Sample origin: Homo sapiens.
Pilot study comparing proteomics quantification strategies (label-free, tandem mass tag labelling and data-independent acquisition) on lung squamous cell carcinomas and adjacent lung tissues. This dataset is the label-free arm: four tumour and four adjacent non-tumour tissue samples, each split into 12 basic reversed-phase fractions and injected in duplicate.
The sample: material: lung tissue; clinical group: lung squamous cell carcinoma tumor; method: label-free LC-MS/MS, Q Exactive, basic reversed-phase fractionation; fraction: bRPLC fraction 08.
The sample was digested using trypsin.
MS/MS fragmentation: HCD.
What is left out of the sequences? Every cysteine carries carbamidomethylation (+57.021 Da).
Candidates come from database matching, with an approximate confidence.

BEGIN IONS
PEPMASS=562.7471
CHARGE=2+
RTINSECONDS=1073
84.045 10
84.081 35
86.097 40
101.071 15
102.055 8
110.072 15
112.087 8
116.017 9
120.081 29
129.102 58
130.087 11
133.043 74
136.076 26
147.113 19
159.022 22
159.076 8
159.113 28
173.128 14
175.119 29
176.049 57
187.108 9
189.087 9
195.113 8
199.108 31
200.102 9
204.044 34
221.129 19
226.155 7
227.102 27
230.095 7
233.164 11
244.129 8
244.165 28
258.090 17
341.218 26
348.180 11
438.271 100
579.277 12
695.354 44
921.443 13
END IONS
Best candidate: (carb)-CPEPCPPPK - 99%
Modifications: carbamylation on the N-terminus; Calculated monoisotopic mass: 1123.4791 Da; Matched intensity: 57%; Neutral mass: 1123.480 Da; Stretches of unproven order: P2-E3, P4-C5
Fragment matches:
  84.05 imm(E-H2O)
  84.08 imm(K-NH3)
  102.06 imm(E)
  129.10 y1-H2O
  130.09 y1-NH3
  133.04 imm(C(cam))
  147.11 y1
  176.05 a1
  204.04 b1
  226.16 y2-H2O
  244.17 y2
  341.22 y3
  348.18 y6^2
  438.27 y4
  695.35 y6
  921.44 y8